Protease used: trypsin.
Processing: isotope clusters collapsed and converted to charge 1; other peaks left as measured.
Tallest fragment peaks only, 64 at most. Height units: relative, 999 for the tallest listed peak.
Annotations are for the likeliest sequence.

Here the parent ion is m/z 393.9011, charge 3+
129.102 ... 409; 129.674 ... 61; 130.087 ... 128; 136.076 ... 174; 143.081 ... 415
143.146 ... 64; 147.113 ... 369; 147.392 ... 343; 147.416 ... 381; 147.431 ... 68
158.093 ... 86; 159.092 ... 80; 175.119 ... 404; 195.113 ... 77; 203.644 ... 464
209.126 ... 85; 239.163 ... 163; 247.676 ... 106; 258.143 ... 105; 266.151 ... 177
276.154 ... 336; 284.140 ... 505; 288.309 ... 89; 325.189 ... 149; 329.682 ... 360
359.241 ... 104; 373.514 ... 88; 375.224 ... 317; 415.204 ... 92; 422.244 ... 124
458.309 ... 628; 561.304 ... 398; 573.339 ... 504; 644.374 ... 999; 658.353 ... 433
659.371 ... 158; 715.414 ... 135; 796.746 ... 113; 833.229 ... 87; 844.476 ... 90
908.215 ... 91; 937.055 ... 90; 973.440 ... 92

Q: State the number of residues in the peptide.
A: 10 residues.

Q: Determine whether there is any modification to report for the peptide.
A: None to report.

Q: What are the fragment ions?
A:
| m/z | ion |
|---|---|
| 129.102 | b2(2+) |
| 130.087 | y1-NH3 |
| 147.113 | y1 |
| 159.092 | W immonium |
| 258.143 | y2-H2O |
| 266.151 | int(PPA) |
| 276.154 | y2 |
| 329.682 | y5(2+) |
| 375.224 | y3 |
| 561.304 | y4 |
| 658.353 | y5 |

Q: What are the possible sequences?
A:
1. KKPPAPWVEK (prob. 99%)

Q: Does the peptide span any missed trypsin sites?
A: No cut occurred after K1, so the count is 1.

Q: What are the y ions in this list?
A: y1, y2, y3, y4 and y5.

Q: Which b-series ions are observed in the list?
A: b2.